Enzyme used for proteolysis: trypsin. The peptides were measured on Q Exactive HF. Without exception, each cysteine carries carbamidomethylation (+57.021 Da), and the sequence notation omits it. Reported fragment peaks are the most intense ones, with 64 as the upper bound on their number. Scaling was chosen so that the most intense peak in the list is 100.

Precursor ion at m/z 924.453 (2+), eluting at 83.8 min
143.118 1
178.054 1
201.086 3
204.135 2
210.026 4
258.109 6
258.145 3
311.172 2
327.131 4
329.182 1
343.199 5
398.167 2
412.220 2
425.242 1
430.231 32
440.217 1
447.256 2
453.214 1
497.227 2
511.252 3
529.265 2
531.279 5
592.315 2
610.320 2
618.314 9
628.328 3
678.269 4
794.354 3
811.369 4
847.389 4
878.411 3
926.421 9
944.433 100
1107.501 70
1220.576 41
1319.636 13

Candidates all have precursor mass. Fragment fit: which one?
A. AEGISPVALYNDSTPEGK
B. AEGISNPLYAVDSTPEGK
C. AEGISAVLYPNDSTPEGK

Option C. Number of matched b and y ions: 7 for A, 6 for B and 13 for C.

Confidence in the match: confident
Interpreted peaks: y2 204.135, y4 430.231, y5 531.279, y6 618.314, y8 847.389, y9 944.433, y10 1107.501, y11 1220.576, y12 1319.636, b2 201.086, b3 258.109, b6 529.265, b7 628.328, y4-H2O 412.220, y9-H2O 926.421, b5-H2O 440.217, b6-H2O 511.252, b7-H2O 610.320, int GIS 258.145, int PND 327.131, int GISA 329.182